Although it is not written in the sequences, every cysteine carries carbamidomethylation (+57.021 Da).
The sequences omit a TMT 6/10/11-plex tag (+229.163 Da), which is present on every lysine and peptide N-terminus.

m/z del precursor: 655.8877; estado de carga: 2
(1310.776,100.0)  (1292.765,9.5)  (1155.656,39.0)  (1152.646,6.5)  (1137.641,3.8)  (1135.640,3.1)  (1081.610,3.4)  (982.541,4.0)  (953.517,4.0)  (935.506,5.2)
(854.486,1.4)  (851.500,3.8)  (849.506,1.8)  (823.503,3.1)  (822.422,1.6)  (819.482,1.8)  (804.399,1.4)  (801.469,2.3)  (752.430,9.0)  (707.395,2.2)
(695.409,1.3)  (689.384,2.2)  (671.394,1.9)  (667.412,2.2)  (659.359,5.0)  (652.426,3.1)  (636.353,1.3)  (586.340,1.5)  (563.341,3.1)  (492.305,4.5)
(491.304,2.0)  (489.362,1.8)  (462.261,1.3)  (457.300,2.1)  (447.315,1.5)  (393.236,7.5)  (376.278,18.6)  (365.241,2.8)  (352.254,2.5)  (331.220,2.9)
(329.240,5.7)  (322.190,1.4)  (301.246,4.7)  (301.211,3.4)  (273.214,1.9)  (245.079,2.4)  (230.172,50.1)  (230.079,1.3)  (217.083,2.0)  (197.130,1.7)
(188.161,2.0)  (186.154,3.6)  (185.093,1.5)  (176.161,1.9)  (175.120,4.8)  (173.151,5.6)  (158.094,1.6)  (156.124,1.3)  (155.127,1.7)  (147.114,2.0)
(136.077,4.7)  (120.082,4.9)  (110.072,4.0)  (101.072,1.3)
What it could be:
- VQSDYLK 0.98
Mods: only the fixed ones | Elemental formula: C54[13C]8H101N11[15N]2O17 | Cleavages seen: 5 of 6 | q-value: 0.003 | Protein match: Probable extra-cytoplasmic solute receptor (H16_B2439, Q0JYF3) | Location: 306-312 | Species: Cupriavidus necator | Order not fixed by the main ion series: S3-D4
Peak identities: 101.072 (Imm-Q) | 136.077 (Imm-Y) | 230.172 (intact tag) | 301.246 (a1) | 329.240 (b1) | 376.278 (y1) | 457.300 (b2) | 489.362 (y2) | 652.426 (y3) | 659.359 (b4) | 822.422 (b5) | 854.486 (y5) | 935.506 (b6) | 982.541 (y6) | 1310.776 (precursor)

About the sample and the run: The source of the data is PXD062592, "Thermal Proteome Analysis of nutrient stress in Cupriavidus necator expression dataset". Sample: Cupriavidus necator H16. Conditions of this sample: strain: H16; material: cells. Proteolysis: trypsin. Run on Q Exactive. Peaks come from MaxQuant's processed lists, in which most multiply charged fragments are given as 1+.